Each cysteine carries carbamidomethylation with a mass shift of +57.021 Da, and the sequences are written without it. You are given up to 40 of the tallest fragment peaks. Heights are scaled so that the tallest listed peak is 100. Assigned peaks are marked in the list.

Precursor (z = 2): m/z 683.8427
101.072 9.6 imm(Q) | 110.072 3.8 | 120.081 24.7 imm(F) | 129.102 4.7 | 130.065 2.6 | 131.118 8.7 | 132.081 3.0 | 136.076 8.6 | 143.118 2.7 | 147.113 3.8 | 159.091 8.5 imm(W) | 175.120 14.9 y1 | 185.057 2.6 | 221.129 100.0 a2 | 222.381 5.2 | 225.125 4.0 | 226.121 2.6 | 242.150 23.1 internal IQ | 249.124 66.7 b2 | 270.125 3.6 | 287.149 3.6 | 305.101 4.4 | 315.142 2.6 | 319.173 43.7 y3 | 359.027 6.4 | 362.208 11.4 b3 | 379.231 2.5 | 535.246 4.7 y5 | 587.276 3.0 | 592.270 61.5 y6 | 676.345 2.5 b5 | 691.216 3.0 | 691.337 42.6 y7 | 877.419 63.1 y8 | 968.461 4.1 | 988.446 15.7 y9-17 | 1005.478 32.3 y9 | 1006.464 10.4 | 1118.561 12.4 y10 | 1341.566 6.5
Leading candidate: TFIQWVGTDGSR (confidence 99%)
Chemical formula: C61H91N17O19
Mass error: +2.3 ppm
Explained intensity: 84%
Protein: glutamine--tRNA ligase (SMACR_03036, A0A8S8ZTZ8)
Position in protein: 534-545
Residues the ladder does not order: T1-F2, T8-D9, G10-S11

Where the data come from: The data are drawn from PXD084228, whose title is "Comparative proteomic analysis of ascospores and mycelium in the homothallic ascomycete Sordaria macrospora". The sample material stems from Sordaria macrospora. Proteolysis: trypsin. Fragmentation by HCD; spectra measured on Q Exactive HF.